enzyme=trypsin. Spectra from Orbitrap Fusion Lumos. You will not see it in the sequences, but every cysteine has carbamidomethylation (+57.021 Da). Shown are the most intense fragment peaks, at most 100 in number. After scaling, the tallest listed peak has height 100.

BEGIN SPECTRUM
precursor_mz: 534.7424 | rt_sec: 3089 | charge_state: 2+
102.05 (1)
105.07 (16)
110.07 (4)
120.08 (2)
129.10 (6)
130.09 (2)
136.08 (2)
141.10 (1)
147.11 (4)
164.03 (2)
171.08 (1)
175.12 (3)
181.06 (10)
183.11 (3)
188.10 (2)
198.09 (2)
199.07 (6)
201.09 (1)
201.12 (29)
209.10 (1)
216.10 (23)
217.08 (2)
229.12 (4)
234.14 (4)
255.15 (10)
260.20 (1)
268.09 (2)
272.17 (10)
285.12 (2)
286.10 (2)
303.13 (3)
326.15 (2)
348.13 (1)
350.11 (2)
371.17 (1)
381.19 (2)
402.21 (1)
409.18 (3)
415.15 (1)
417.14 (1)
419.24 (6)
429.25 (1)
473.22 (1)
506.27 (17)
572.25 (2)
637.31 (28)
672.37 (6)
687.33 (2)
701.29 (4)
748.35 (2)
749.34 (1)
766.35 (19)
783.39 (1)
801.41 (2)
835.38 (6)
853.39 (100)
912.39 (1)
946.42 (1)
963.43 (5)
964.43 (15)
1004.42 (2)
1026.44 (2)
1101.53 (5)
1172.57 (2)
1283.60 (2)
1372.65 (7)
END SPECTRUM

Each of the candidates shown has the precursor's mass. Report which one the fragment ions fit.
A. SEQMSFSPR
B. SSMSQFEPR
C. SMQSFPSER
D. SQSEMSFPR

Final answer: D, SQSEMSFPR.

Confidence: very strong
Fragment assignments:
m/z 175.12: y1
m/z 272.17: y2
m/z 419.24: y3
m/z 506.27: y4
m/z 637.31: y5
m/z 766.35: y6
m/z 853.39: y7
m/z 216.10: b2
m/z 303.13: b3
m/z 255.15: y2-NH3
m/z 402.21: y3-NH3
m/z 748.35: y6-H2O
m/z 835.38: y7-H2O
m/z 963.43: y8-H2O
m/z 198.09: b2-H2O
m/z 199.07: b2-NH3
m/z 285.12: b3-H2O
m/z 286.10: b3-NH3
m/z 415.15: b4-NH3
m/z 188.10: a2
m/z 217.08: int(SE)
m/z 102.05: immonium E
m/z 120.08: immonium F
Probably mixed in: DLAEAHYEPNNISK, charge 3, m/z 534.26; its peaks: y1 147.11, b2 229.12, y2 234.14, y6 672.37, y7 801.41, y9 1101.53, y10 1172.57, y12 1372.65